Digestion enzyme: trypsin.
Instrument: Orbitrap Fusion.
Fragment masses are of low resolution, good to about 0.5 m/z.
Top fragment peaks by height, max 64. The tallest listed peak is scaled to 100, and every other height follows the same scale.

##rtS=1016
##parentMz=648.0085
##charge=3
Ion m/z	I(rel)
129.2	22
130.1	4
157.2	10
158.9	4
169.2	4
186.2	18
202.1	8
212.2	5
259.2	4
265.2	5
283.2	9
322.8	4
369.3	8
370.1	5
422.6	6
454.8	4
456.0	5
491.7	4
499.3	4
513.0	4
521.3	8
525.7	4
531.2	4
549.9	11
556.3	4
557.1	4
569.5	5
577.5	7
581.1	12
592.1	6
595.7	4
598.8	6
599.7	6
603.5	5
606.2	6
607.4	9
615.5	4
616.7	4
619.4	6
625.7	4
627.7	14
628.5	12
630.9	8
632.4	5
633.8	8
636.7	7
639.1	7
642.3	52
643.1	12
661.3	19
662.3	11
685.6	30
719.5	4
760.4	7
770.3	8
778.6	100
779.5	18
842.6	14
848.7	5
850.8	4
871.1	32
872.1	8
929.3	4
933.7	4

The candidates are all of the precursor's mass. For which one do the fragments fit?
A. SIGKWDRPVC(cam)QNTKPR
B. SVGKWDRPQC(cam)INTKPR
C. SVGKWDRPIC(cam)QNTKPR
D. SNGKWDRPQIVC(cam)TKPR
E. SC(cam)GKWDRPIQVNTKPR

D fits best. The b and y ion matches total 8 for A, 4 for B, 3 for C, 12 for D and 4 for E.

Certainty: 99%
Peaks accounted for: 157.2 -> y1-H2O, 202.1 -> b2, 259.2 -> b3, 369.3 -> b4-H2O, 549.9 -> y9++, 581.1 -> y14+++, 627.7 -> y10++, 642.3 -> precursor-H2O+++, 661.3 -> y5, 662.3 -> y5 13C, 685.6 -> y11++, 760.4 -> y6, 778.6 -> y12++, 842.6 -> y13++, 871.1 -> y14++